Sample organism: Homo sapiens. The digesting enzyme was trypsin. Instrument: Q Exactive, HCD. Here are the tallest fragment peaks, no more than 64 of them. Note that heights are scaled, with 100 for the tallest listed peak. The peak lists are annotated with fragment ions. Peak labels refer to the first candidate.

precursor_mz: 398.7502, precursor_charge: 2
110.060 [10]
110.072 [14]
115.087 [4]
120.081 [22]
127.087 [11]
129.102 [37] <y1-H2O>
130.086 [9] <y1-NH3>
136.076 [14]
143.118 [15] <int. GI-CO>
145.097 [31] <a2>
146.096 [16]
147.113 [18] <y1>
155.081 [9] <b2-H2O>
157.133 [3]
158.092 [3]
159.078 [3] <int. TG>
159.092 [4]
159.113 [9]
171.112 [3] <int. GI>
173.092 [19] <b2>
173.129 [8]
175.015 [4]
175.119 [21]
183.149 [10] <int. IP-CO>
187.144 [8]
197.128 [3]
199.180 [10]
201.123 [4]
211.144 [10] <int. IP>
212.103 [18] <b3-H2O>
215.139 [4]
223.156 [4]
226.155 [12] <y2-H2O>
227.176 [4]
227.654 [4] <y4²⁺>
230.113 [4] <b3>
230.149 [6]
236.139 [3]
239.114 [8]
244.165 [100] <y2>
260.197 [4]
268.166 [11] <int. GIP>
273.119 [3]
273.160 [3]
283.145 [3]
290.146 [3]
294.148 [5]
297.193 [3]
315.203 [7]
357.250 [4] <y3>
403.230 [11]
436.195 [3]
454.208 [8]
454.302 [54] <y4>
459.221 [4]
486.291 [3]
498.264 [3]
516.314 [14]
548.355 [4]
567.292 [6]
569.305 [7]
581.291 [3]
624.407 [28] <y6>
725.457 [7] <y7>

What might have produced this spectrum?
1) ATGIPLPK, probability 99%

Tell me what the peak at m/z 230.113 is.
You are looking at b3 at m/z 230.113, which corresponds to the first 3 residues (ATG), charge 1+.